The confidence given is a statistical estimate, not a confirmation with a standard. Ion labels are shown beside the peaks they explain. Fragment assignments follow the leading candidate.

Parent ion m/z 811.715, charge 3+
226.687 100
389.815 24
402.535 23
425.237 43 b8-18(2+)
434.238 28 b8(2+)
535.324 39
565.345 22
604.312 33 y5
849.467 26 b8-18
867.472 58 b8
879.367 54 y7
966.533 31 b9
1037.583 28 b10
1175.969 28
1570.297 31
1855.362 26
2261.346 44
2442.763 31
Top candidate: AVRPEVNTVASSDEVC[Carbamidomethyl]DGDREK
Match confidence: tentative
Next best: n/a
Precursor neutral mass: 2432.123 Da

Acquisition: This sample is of Homo sapiens origin. Conditions of this sample: strain: HEK293T; material: nuclear extract; extract: pull-down with biotinylated G4-containing core promoter DNA; treatment: vehicle (DMSO). Proteolysis was carried out with trypsin. Recorded with HCD fragmentation (instrument: Orbitrap Exploris 480).